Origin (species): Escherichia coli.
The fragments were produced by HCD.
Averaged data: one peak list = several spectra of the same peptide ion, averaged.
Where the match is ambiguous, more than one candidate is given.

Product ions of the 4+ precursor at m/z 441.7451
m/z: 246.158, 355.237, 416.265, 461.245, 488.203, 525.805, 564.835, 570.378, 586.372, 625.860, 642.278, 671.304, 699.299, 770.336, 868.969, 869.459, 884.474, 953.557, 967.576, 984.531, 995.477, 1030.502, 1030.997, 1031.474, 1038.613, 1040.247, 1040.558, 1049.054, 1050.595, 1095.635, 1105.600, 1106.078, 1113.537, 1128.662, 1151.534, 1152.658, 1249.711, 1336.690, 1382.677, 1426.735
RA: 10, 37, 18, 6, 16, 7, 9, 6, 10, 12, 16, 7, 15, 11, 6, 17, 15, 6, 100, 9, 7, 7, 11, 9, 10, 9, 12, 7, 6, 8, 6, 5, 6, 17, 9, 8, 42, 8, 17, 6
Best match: LLQC[Carbamidomethyl]PGGAPANVAVGIAR (99%)
Monoisotopic mass: 1762.9512 Da; Order not shown by the fragments: L1-Q3, P9-V12, A13-V14, G15-I16, A17-R18
Peak labels: y_10 = 967.576 | y_14 = 1249.711 | b_3 = 355.237 | y_4 = 416.265 | y_6 = 586.372 | y_2 = 246.158 | y_11 = 1038.613 | y_13 = 1152.658 | y_12 = 1095.635